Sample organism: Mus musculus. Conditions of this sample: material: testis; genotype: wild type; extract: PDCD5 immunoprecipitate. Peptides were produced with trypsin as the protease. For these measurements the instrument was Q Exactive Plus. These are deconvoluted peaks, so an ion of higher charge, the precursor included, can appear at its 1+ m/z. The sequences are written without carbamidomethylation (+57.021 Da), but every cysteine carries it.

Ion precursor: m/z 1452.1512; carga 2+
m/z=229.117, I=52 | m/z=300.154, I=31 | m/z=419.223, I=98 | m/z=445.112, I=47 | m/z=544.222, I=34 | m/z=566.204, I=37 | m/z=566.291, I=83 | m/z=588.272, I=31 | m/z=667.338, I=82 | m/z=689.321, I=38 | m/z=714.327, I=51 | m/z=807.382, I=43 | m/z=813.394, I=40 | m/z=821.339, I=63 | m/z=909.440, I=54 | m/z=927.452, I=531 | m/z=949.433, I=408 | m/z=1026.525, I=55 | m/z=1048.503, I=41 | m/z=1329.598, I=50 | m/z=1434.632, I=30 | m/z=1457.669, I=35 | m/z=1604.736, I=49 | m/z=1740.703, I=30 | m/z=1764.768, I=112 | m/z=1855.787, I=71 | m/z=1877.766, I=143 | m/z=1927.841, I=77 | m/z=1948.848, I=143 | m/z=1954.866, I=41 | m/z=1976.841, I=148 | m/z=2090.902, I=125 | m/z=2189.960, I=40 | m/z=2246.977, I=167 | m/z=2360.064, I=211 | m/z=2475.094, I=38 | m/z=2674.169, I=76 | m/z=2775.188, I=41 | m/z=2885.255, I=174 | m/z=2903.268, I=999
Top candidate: no reliable match
Measured neutral mass: 2902.288 Da